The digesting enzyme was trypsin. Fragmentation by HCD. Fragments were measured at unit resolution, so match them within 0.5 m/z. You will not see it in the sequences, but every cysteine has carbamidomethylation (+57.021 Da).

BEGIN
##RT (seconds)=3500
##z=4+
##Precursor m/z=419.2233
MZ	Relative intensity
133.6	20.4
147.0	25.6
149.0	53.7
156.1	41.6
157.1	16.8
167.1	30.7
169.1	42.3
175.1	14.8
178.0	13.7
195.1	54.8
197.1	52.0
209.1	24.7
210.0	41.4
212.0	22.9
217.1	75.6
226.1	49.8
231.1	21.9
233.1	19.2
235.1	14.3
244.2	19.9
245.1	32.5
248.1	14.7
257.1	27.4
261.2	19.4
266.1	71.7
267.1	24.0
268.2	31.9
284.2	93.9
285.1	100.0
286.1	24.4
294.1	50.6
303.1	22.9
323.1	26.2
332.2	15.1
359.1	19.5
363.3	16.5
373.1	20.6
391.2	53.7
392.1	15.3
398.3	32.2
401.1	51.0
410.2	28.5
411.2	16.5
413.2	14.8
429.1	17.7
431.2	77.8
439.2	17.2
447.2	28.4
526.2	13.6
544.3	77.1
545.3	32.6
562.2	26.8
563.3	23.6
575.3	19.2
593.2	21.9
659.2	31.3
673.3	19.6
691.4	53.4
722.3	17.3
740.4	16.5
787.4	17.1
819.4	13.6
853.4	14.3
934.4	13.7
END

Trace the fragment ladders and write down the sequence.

With m/z 419.2233 and charge 4+, the precursor has a neutral mass of 1672.864 Da.

For the y series, read from the C-terminus and start from water plus a proton (19.018):
y1 147.0: +128.0 = K/Q
y2 284.2: +137.2 = H
y3 431.2: +147.0 = F
y4 544.3: +113.1 = L/I
y5 691.4: +147.1 = F
y6 819.4: +128.0 = K/Q
y7 934.4: +115.0 = D
Intact peptide (MH+) less the final y ion: 739.5 = a stretch of undetermined residues

In the b series, reading runs from the N-terminus and begins at a proton (1.007):
b2 197.1: +196.1 = a gap, perhaps P + V
b3 294.1: +97.0 = P
b4 391.2: +97.1 = P
b? 740.4: +349.2 = a gap, perhaps W + Y

Result: [gap 196.1]PP[gap 349.2]D(K/Q)FLFH(K/Q), incomplete where a mass is shown. Mass does not tell L from I, so L stands for either.

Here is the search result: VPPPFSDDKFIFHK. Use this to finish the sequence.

Gap 196.1 -> VP (196.121)
Gap 349.2 -> FSD (349.127)
Calculated mass 1672.861 Da; observed 1672.864 Da.

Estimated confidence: confident, 99%
Peak labels: y1 147.0, a2 169.1, b2 197.1, a3 or y2-H2O 266.1, y2 284.2, b3 294.1, b4-H2O 373.1, b4 391.2, b4 M+1 392.1, y6²⁺ 410.2, y3 431.2, y4 544.3, y4 M+1 545.3, y5 691.4, b7-H2O 722.3, b7 740.4, y6 819.4, y7 934.4